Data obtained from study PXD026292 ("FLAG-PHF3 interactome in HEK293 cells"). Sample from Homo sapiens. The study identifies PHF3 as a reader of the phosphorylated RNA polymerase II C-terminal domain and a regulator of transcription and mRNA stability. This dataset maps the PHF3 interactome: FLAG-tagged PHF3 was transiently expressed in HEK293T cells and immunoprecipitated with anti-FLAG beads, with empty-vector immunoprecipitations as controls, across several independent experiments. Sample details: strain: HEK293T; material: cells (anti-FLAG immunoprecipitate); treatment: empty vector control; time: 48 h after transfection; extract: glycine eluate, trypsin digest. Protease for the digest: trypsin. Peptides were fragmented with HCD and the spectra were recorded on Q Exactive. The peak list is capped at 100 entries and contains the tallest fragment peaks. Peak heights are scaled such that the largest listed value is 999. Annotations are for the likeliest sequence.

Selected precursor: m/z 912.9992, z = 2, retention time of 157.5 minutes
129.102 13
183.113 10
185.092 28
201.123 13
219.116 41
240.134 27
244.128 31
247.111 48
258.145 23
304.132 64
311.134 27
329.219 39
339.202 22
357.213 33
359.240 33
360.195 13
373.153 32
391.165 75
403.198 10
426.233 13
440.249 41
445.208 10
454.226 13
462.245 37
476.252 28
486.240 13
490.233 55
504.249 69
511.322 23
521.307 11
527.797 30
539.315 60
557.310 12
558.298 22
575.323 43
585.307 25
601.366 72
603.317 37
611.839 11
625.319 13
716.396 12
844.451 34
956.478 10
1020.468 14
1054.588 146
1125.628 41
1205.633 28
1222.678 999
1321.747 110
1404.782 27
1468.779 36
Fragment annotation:
- 359.240: y3 +ALR
- 601.366: y5 +LE
- 716.396: y6 +D
- 844.451: y7 +Q
- 1054.588: y9 +PI
- 527.797: y9++
- 1125.628: y10 +A
- 1222.678: y11 +P
- 611.839: y11++
- 1321.747: y12 +V
- 1468.779: y13 +M[+15.9949]
- 201.123: b2 +LS
- 258.145: b3 +G
- 357.213: b4 +V
- 504.249: b5 +M[+15.9949]
- 603.317: b6 +V
- 1404.782: y13-CH4SO
- 183.113: b2-H2O
- 240.134: b3-H2O
- 339.202: b4-H2O
- 440.249: b5-CH4SO
- 486.240: b5-H2O
- 539.315: b6-CH4SO
- 585.307: b6-H2O
- 329.219: a4
- 476.252: a5
- 575.323: a6
- 219.116: int(VM[+15.9949]-CO)
- 244.128: int(SGV)
- 247.111: int(VM[+15.9949])
- 304.132: int(GVM[+15.9949])
- 391.165: int(SGVM[+15.9949])
- 403.198: int(GVM[+15.9949]V)
- 454.226: int(PIQD)
Top hit: LSGVM[+15.9949]VPAPIQDLEALR
Confidence in the match: high, 99%
PTMs: oxidation on M5 | Formula: C80H137N21O25S | Explained intensity: 87% | Backbone bonds with an ion: 11 of 16 | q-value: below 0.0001 | Protein: Ataxin-10 (ATXN10, Q9UBB4) | Position in protein: 11-27 | Organism: Homo sapiens | Precursor neutral mass: 1823.984 Da